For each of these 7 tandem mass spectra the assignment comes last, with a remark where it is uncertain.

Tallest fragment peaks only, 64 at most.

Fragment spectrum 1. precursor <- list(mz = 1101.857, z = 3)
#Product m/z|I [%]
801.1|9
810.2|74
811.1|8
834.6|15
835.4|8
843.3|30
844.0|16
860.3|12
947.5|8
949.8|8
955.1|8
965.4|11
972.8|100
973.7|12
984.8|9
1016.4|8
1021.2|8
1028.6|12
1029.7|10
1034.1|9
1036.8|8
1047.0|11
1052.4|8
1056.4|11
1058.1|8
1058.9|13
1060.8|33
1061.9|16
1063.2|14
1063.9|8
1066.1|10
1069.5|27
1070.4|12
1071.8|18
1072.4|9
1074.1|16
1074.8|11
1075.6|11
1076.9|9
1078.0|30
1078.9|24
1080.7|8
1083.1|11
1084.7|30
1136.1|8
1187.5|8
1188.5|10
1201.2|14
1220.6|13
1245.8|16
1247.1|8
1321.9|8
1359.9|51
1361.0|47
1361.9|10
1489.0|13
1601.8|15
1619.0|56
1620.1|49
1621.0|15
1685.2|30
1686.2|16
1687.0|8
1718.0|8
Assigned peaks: 1220.6 y11, 1321.9 y12, 1619.0 y15, 810.2 y15^2, 1718.0 y16, 972.8 y18^2, 949.8 b8, 1078.0 b9, 1245.8 b11, 1359.9 b12, 1685.2 b15, 843.3 b15^2, 1056.4 y20-18^2, 1060.8 b9-17, 1061.9 b9-17+i, 1078.9 b9+i, 1361.0 b12+i, 1620.1 y15+i, 1686.2 b15+i
Candidate peptides:
1. SVIQHQQQQPANPEVPEATDAQENDSNVTK via the M+1 peak	85%
2. other	15%
PTMs: none

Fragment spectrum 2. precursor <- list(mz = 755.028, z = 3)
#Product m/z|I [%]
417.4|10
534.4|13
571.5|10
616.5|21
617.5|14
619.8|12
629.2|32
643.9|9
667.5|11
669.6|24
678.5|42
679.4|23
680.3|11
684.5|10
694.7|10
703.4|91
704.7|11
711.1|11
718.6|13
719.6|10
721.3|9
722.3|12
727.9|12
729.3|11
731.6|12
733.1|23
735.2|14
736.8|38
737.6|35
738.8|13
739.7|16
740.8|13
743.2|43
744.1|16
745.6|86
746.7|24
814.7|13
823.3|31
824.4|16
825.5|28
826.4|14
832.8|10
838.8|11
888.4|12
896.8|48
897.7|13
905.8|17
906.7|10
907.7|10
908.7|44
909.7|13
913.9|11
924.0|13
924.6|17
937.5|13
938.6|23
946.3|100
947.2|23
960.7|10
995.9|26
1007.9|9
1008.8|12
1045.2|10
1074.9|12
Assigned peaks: 417.4 y3, 616.5 y5, 908.7 y7, 1007.9 y8, 823.3 y14^2, 896.8 y15^2, 571.5 b11^2, 629.2 b12^2, 678.5 b13^2, 924.0 b17^2, 1045.2 b19^2, 745.6 y6 or y12^2, 909.7 y7+i
Candidate peptides:
1. NGTVVM(ox)GVQ(deam)HTDVYEQAIER	40%
2. N(deam)GTVVM(ox)GVQHTDVYEQAIER	15%
3. other	45%

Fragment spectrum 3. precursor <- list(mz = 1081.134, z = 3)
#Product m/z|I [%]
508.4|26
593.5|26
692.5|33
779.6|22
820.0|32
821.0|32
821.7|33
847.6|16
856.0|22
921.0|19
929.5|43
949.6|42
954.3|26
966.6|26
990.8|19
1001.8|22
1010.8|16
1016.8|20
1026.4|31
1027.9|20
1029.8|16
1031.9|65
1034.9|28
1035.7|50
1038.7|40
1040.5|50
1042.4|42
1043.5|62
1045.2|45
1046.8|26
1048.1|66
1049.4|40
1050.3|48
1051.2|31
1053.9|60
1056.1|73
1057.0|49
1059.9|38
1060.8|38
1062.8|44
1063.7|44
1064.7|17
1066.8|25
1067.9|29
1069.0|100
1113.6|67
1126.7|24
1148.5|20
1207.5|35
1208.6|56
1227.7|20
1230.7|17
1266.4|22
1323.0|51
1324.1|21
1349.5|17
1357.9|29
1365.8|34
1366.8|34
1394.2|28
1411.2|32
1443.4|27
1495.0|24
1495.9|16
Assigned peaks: 593.5 y5, 692.5 y6, 821.7 y7, 949.6 y8, 1207.5 y10, 1365.8 y12, 1357.9 y25^2, 929.5 b9, 1043.5 b10, 966.6 b19^2, 508.4 b5-18, 1366.8 y12+i
Candidate peptides:
1. EPEVAAGQM(ox)NGKDETTAEGTEEQEVDDTSR via the M+2 peak	90%
PTMs: oxidation on M9

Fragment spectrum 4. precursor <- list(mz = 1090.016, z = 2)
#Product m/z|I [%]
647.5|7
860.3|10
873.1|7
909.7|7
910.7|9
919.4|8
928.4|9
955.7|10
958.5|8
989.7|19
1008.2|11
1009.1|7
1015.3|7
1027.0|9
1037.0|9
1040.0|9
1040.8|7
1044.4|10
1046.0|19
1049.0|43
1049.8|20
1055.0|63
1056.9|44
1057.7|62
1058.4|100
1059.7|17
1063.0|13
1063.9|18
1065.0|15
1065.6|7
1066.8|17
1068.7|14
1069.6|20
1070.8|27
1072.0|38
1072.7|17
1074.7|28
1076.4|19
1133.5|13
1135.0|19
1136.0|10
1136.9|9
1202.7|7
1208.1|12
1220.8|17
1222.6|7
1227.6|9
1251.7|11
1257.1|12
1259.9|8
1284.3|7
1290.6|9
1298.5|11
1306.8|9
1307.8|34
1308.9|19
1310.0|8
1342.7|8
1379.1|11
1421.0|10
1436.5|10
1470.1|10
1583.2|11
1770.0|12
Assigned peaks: 989.7 y8, 1133.5 y10, 1220.8 y11, 1307.8 y12, 1421.0 y13, 958.5 b8, 1059.7 y9-17, 1202.7 y11-18, 1770.0 y16-18, 1308.9 y12+i
Candidate peptides:
1. FKDGYM(ox)ISSGSPVNEFIDR via the M+1 peak	90%
PTMs: oxidation on M6

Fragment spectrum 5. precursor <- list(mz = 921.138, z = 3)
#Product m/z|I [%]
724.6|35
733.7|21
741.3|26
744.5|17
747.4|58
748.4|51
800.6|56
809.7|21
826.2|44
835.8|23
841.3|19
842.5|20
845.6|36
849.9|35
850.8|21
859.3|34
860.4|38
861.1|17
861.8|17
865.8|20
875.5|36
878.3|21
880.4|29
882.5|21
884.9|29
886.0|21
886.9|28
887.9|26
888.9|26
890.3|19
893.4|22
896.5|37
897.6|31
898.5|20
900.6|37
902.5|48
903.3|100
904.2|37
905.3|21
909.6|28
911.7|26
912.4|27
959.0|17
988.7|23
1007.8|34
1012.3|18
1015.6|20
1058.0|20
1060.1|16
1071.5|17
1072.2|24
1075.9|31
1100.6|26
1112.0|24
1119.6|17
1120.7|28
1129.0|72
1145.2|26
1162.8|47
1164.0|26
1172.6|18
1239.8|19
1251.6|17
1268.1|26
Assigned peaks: 747.4 y6, 860.4 y7, 988.7 y9, 1162.8 y11, 809.7 y15^2, 1015.6 y20^2, 845.6 b8, 902.5 b9, 1007.8 b21^2, 1072.2 b22^2, 1129.0 b23^2, 842.5 y7-18, 886.9 y17^2 or b18^2, 1164.0 y11+i
Candidate peptides:
1. NLPAVHVNGSPGELNVSSGALEISNER via the M+1 peak	70%
2. NLPAVHVNGSPGELN(deam)VSSGALEISNER	20%
3. NLPAVHVN(deam)GSPGELNVSSGALEISNER	5%

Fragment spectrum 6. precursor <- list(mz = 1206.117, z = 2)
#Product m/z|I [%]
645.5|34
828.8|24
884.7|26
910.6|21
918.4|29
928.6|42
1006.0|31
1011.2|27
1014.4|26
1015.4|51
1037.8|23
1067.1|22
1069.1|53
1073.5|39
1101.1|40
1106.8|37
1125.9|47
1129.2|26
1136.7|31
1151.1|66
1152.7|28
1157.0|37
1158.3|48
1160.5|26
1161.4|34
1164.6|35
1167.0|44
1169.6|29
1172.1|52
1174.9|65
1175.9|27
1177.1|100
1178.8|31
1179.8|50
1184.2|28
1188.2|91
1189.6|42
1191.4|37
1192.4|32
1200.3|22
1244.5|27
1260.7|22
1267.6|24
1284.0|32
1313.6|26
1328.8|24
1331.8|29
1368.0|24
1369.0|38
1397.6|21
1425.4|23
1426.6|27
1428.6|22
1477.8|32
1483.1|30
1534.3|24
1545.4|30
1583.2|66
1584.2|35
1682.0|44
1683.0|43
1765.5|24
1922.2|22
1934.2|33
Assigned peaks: 645.5 y6, 1006.0 y10, 1152.7 y11, 1368.0 y13, 1583.2 y15, 1682.0 y16, 1106.8 y22^2, 828.8 b9, 1172.1 b12, 1922.2 b20, 1584.2 y15+i, 1683.0 y16+i
Candidate peptides:
1. VVTASSIAVTNQSFSSGEGVQVSR via the M+1 peak	80%
2. other	20%

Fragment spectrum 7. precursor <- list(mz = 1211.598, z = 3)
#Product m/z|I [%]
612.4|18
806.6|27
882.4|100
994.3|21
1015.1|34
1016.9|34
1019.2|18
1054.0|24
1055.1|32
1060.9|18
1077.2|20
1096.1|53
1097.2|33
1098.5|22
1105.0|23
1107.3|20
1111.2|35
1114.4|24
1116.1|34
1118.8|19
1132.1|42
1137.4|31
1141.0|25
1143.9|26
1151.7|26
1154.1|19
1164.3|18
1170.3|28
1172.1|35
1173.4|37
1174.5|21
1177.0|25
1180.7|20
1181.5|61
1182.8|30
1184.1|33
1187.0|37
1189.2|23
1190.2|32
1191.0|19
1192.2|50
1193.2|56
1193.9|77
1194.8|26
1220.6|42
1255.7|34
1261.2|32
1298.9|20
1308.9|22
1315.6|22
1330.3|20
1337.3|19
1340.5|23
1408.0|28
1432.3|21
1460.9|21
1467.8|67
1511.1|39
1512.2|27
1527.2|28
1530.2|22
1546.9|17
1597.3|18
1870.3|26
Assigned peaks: 806.6 y7, 882.4 y17^2, 1054.0 y20^2, 1132.1 y22^2, 1181.5 y23^2, 1298.9 y25^2, 1467.8 y29^2, 1511.1 y30^2, 1546.9 y31^2, 612.4 b6
Candidate peptides:
1. LENALASPGALSFVGVDDIPSGGQN(deam)M(ox)GLVSDLSQEK	70%
2. LENALASPGALSFVGVDDIPSGGQ(deam)NM(ox)GLVSDLSQEK	10%
3. LENALASPGALSFVGVDDIPSGGQNM(ox)GLVSDLSQ(deam)EK	5%
4. other	15%

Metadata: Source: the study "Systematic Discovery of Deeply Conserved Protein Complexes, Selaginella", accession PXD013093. Species of origin: Selaginella moellendorffii. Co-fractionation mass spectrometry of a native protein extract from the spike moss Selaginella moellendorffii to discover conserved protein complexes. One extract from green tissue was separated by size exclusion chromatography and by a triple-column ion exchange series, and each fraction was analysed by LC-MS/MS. Proteolytic enzyme: trypsin. The spectra were recorded on Orbitrap Fusion Lumos. Fragment tolerance: 0.5 m/z.